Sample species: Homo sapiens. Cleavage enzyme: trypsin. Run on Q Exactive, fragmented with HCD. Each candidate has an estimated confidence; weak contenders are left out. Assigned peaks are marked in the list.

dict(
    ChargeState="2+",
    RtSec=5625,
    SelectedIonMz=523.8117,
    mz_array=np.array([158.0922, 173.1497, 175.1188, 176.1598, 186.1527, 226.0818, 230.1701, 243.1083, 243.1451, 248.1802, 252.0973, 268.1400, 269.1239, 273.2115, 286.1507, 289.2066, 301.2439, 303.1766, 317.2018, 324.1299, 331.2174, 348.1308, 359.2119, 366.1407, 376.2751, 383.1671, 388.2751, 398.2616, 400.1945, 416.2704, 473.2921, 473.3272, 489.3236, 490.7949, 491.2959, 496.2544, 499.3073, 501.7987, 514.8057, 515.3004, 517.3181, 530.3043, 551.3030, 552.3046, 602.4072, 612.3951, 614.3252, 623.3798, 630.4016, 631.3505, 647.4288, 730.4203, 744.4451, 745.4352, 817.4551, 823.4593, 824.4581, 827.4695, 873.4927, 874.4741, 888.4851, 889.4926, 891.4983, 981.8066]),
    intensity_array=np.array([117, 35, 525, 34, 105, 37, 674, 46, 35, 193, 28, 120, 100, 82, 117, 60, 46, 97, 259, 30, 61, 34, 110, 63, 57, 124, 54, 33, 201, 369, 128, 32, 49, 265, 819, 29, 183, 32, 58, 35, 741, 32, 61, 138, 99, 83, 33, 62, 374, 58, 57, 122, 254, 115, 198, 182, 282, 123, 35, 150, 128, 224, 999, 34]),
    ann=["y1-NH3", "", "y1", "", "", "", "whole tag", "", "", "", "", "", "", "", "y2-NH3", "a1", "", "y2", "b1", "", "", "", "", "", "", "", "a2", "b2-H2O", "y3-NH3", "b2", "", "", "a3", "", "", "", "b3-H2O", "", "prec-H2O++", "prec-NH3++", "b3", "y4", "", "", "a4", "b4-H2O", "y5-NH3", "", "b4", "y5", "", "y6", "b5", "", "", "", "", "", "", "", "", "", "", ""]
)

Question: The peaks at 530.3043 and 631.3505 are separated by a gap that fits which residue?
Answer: The observed gap, 101.0462, agrees with the residue mass of threonine (T), 101.0477.

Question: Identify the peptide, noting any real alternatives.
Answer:
* [+229.1629]-SVTLNQR	0.99

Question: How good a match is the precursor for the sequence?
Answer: The theoretical m/z is 523.8114, which gives an error of +0.5 ppm.

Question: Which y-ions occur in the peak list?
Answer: y1, y2, y4, y5 and y6.

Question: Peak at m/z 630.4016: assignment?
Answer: The ion b4 accounts for m/z 630.4016: the first 4 residues (SVTL), charge 1+.